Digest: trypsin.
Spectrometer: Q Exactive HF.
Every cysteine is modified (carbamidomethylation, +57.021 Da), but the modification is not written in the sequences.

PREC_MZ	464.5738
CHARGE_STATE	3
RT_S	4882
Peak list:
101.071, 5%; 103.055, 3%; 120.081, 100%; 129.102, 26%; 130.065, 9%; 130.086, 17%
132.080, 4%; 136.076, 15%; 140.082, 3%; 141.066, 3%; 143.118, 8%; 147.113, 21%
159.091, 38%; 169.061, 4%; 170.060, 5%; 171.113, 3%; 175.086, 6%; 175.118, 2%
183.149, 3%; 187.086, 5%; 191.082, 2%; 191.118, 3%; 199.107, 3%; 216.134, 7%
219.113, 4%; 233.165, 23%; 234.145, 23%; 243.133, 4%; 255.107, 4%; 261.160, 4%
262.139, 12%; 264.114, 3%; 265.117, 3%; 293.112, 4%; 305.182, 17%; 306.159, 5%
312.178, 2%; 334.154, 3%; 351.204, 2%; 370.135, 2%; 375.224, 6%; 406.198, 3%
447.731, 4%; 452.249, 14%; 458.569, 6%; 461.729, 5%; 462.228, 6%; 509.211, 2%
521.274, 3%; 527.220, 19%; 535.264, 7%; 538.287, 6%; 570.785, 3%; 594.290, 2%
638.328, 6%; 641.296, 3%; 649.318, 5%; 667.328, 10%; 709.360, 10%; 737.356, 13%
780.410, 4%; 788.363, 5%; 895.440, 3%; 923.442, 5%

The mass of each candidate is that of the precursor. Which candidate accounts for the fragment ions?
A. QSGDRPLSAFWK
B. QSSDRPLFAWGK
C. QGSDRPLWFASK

C; QGSDRPLWFASK. Matching the b and y ions to the spectrum gives 3 for A, 1 for B and 6 for C.

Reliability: 99%
Ion assignments:
147.113  y1+
234.145  y2+
305.182  y3+
452.249  y4+
638.328  y5+
641.296  b6+
129.102  y1-H2O+
130.086  y1-NH3+
216.134  y2-H2O+
169.061  b2-NH3+
255.107  b3-H2O+
370.135  b4-H2O+
527.220  b5-NH3+
264.114  b5-NH3++
737.356  b7-NH3+
923.442  b8-NH3+
461.729  b8-H2O++
535.264  b9-H2O++
570.785  b10-H2O++
101.071  a1+
458.569  precursor-H2O+++
191.118  internal-FA-CO
219.113  internal-FA
306.159  internal-WF-CO
334.154  internal-WF
120.081  imm F
159.091  imm W
462.228  b8-H2O++ isotope